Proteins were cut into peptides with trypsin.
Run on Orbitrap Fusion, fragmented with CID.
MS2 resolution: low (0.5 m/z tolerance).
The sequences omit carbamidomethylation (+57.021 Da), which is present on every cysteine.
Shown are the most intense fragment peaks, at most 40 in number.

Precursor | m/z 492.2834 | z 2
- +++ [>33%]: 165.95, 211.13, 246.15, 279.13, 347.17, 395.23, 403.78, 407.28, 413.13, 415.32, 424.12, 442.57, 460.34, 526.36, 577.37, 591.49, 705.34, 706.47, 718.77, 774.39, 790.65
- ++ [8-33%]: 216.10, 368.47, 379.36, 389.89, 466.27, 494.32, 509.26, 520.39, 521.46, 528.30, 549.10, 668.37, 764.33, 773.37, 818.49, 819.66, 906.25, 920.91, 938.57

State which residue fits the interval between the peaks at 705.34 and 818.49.
The difference is 113.15, which corresponds to leucine or isoleucine (L/I), residue mass 113.08.

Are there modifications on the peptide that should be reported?
Yes, it has oxidation on M9.

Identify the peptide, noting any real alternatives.
LPPVLANLM[Oxidation]
Reliability: confident

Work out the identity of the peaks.
y1 at 165.95, b2 at 211.13, y2 at 279.13, b4 at 407.28, b5 at 520.39, y5 at 577.37, b6 at 591.49, b7 at 705.34, b7 isotope at 706.47, y7 at 773.37, b8 at 818.49

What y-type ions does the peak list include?
y1, y2, y5 and y7.

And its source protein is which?
Serine/threonine-protein phosphatase 1 regulatory subunit 10 (PPP1R10, Q96QC0), residues 554 to 562.

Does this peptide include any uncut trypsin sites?
Zero missed sites.